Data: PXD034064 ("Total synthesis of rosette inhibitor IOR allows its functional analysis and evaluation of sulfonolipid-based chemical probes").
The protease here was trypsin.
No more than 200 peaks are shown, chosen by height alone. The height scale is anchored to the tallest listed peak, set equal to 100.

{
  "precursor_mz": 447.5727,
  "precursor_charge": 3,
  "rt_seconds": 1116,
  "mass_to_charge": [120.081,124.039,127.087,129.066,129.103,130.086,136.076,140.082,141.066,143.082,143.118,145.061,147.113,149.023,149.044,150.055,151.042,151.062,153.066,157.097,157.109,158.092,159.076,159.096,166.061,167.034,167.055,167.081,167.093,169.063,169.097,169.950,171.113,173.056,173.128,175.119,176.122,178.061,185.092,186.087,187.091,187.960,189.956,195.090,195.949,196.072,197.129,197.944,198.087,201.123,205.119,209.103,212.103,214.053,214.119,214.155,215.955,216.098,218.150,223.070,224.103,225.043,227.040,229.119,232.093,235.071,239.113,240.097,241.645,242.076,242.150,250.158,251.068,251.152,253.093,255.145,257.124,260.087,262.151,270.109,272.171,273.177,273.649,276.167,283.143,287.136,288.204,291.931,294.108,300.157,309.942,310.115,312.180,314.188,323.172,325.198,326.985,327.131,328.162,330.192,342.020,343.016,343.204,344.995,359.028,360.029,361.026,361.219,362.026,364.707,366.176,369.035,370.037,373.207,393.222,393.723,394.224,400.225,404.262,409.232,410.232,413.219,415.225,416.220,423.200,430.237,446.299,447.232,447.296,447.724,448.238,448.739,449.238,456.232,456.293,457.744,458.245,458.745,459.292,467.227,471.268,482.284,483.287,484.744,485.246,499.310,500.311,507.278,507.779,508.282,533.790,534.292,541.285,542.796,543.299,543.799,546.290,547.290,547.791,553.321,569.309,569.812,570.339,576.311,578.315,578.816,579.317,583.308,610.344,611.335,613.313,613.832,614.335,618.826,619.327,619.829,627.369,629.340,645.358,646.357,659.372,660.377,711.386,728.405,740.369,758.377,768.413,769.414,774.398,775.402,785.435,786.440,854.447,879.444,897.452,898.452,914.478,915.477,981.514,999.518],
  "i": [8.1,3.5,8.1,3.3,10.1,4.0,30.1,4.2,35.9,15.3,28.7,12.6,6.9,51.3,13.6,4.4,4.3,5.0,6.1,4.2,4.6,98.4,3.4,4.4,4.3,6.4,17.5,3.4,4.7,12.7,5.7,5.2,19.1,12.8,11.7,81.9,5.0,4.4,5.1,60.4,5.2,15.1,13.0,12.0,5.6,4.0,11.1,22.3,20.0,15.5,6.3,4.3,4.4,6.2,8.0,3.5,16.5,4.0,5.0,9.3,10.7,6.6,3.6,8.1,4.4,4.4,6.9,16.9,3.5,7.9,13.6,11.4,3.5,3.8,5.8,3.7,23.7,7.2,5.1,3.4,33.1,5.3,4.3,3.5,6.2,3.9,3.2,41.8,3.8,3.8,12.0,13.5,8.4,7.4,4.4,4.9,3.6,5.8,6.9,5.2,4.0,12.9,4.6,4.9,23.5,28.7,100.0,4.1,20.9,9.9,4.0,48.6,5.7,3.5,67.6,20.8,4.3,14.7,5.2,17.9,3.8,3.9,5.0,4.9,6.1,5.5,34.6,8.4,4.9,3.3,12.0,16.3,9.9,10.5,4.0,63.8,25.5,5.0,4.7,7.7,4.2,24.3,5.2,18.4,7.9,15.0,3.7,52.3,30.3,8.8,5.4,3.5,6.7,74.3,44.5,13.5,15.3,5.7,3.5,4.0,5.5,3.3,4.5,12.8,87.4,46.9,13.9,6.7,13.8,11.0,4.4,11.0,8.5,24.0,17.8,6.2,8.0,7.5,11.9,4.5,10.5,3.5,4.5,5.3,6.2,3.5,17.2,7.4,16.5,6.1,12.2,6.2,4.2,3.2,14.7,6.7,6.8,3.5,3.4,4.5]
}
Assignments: y1 = 175.119; y4 = 499.310; y4²⁺ = 250.158; y6 = 627.369; y6²⁺ = 314.188; y7²⁺ = 364.707; y8 = 785.435; y8²⁺ = 393.222; y9 = 914.478; y9²⁺ = 457.744; y10²⁺ = 507.278; y11²⁺ = 542.796; y12²⁺ = 578.315; y13²⁺ = 613.832; b2 = 186.087; b3 = 257.124; b4 = 328.162; y1-H2O = 157.109; y4-NH3 = 482.284; y4-NH3²⁺ = 241.645; y5-NH3 = 553.321; y6-NH3 = 610.344; y7-NH3 = 711.386; y8-NH3 = 768.413; y9-NH3 = 897.452; y11-H2O²⁺ = 533.790; y12-H2O²⁺ = 569.309; b2-NH3 = 169.063; b3-H2O = 239.113; b3-NH3 = 240.097; a2 = 158.092; GA internal = 129.066; GT-H2O internal = 141.066; AA internal = 143.082; AV-CO internal = 143.118; GT internal = 159.076; AP internal = 169.097; AV internal = 171.113; GTG-H2O internal = 198.087; VE-CO internal = 201.123; AAA internal = 214.119; GTG internal = 216.098; VE internal = 229.119; AAV internal = 242.150; GTGA internal = 287.136; AVE internal = 300.157; PAR internal = 325.198; a2+i = 159.096; y1+i = 176.122; b2+i = 187.091; y8²⁺+i = 393.723; y8²⁺+2i = 394.224; y9²⁺+i = 458.245; y9²⁺+2i = 458.745; y4-NH3+i = 483.287; y4+i = 500.311; y10²⁺+i = 507.779; y10²⁺+2i = 508.282; y11-H2O²⁺+i = 534.292; y11²⁺+i = 543.299; y11²⁺+2i = 543.799; y12-H2O²⁺+i = 569.812; y12²⁺+i = 578.816; y12²⁺+2i = 579.317; y13²⁺+i = 614.335; y8-NH3+i = 769.414; y8+i = 786.440; y9-NH3+i = 898.452; y9+i = 915.477
Candidates, best first:
  NAAAVEGTGAPARR, 0.99
Modifications: none
Monoisotopic mass: 1339.6957 Da
Mass error: +0.5 ppm
Explained intensity: 50%
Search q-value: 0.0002
Measured neutral mass: 1339.696 Da
Stretches of unproven order: G9-A10, P11-R13